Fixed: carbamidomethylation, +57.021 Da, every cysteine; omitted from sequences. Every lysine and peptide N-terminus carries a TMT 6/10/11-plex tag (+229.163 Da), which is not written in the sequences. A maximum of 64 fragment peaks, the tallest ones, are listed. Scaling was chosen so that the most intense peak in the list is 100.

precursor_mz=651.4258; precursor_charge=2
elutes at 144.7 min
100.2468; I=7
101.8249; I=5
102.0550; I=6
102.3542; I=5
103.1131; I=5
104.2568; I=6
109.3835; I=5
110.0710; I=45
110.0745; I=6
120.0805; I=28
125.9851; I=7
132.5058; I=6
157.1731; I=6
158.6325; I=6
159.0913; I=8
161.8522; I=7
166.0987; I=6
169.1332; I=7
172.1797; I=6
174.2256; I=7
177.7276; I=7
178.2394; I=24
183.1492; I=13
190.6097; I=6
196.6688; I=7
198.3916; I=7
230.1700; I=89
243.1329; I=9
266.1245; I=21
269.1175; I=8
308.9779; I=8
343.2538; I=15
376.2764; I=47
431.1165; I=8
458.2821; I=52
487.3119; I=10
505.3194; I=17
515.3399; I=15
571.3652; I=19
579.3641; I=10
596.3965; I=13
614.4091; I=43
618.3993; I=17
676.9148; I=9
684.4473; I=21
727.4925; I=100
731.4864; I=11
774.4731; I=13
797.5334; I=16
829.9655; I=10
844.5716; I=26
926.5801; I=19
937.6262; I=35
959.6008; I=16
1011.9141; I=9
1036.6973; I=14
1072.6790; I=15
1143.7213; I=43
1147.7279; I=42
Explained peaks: 230.1700 = whole tag; 458.2821 = b2; 376.2764 = y1; 844.5716 = y5; 684.4473 = b4; 571.3652 = b3; 926.5801 = b6; 505.3194 = y2; 618.3993 = y3; 959.6008 = y6; 797.5334 = b5; 343.2538 = b1; 731.4864 = y4; 487.3119 = y2-H2O; 102.0550 = Imm-E
Best candidate: LDLLLEK 95%
Modifications: only the fixed ones; Error: -0.1 ppm; Bond coverage: 6 of 6; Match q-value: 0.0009; Measured neutral mass: 1300.837 Da; Residues whose order the peaks leave open: none

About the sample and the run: The sample originates from Felis catus. Conditions of this sample: material: kidney medulla. Proteolysis: trypsin. The measurements were made on Orbitrap Fusion Lumos.